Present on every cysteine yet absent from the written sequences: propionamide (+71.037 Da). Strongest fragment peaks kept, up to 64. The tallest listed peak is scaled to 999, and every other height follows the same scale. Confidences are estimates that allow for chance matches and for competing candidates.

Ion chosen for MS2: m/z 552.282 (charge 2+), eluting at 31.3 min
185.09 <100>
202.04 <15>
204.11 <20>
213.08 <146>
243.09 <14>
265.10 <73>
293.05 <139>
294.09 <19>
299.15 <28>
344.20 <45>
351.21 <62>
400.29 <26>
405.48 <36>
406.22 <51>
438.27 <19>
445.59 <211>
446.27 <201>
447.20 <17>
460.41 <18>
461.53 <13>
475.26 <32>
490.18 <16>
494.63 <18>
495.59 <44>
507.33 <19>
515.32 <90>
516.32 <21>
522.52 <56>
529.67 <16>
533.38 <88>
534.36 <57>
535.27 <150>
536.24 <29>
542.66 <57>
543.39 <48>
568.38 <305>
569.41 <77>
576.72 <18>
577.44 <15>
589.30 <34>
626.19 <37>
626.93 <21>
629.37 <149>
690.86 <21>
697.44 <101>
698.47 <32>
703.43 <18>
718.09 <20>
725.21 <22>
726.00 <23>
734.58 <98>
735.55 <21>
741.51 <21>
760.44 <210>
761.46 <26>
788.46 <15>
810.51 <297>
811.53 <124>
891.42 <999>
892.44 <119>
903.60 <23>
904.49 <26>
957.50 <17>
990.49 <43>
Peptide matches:
#1 IVMMNPAAEK, 99%
Backbone bonds with an ion: 6 of 9
Residues the ladder does not order: P6-E9
Peak annotations:
185.09 <100> "a2"
202.04 <15> "unassigned"
204.11 <20> "unassigned"
213.08 <146> "b2"
243.09 <14> "unassigned"
265.10 <73> "unassigned"
293.05 <139> "unassigned"
294.09 <19> "unassigned"
299.15 <28> "unassigned"
344.20 <45> "b3"
351.21 <62> "unassigned"
400.29 <26> "y4-H2O"
405.48 <36> "unassigned"
406.22 <51> "unassigned"
438.27 <19> "unassigned"
445.59 <211> "unassigned"
446.27 <201> "y8 2+"
447.20 <17> "unassigned"
460.41 <18> "unassigned"
461.53 <13> "unassigned"
475.26 <32> "b4"
490.18 <16> "unassigned"
494.63 <18> "unassigned"
495.59 <44> "unassigned"
507.33 <19> "unassigned"
515.32 <90> "y5"
516.32 <21> "y5 13C"
522.52 <56> "unassigned"
529.67 <16> "unassigned"
533.38 <88> "unassigned"
534.36 <57> "unassigned"
535.27 <150> "unassigned"
536.24 <29> "unassigned"
542.66 <57> "unassigned"
543.39 <48> "precursor-H2O 2+"
568.38 <305> "unassigned"
569.41 <77> "unassigned"
576.72 <18> "unassigned"
577.44 <15> "unassigned"
589.30 <34> "b5"
626.19 <37> "unassigned"
626.93 <21> "unassigned"
629.37 <149> "y6"
690.86 <21> "unassigned"
697.44 <101> "unassigned"
698.47 <32> "unassigned"
703.43 <18> "unassigned"
718.09 <20> "unassigned"
725.21 <22> "unassigned"
726.00 <23> "unassigned"
734.58 <98> "unassigned"
735.55 <21> "unassigned"
741.51 <21> "unassigned"
760.44 <210> "y7"
761.46 <26> "y7 13C"
788.46 <15> "unassigned"
810.51 <297> "b8-H2O"
811.53 <124> "b8-H2O 13C"
891.42 <999> "y8"
892.44 <119> "y8 13C"
903.60 <23> "unassigned"
904.49 <26> "unassigned"
957.50 <17> "b9"
990.49 <43> "y9"

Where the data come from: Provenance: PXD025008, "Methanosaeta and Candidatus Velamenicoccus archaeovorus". Sample conditions: run type: fraction series; organism: Methanosaeta and Candidatus Velamenicoccus archaeovorus (enrichment culture); material: cells; medium: methanogenic medium with limonene as carbon source; extract: 10 000 S pellet (10kS cells); fraction: gel slice 04. Enzymatic digestion was performed using trypsin. How were the spectra acquired? On LTQ Orbitrap Velos, using CID. Low-resolution MS/MS; allow 0.5 m/z on fragment masses.